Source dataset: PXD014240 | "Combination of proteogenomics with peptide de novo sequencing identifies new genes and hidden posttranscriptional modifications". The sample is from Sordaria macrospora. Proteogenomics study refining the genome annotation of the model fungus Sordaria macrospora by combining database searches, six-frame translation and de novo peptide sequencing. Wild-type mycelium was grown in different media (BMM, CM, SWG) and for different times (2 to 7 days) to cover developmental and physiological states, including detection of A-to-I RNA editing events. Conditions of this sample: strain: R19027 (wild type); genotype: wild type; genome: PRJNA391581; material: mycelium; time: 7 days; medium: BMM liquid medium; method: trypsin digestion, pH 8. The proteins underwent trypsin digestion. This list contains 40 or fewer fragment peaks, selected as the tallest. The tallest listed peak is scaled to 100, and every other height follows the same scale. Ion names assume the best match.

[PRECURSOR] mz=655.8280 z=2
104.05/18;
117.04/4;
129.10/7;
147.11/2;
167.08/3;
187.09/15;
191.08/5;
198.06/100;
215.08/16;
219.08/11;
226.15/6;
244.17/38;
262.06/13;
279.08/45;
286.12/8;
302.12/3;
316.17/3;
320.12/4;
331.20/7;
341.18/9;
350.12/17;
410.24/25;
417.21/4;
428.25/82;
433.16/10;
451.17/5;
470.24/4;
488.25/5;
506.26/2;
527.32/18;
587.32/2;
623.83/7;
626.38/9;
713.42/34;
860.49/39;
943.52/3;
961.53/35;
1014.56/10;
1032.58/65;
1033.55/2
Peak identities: 428.25 = y4 | 1032.58 = y10 | 279.08 = b2 | 860.49 = y8 | 244.17 = y2 | 961.53 = y9 | 713.42 = y7 | 410.24 = y4-H2O | 104.05 = M immonium | 527.32 = y5 | 350.12 = b3 | 215.08 = b2-CH4SO | 219.08 = int(M[+15.9949]A) | 1014.56 = y10-H2O | 433.16 = b4-H2O | 626.38 = y6 | 286.12 = b3-CH4SO | 623.83 = prec-CH4SO²⁺ | 129.10 = y1-H2O | 331.20 = y3 | 226.15 = y2-H2O | 451.17 = b4 | 191.08 = int(M[+15.9949]A-CO) | 320.12 = int(M[+15.9949]AT) | 302.12 = int(M[+15.9949]AT-H2O) | 943.52 = y9-H2O | 147.11 = y1
Best hit: MM[+15.9949]ATFSVVPSPK (confidence 0.80); else M[+15.9949]MATFSVVPSPK (confidence 0.15)
Too few site-determining ions to place the modification firmly.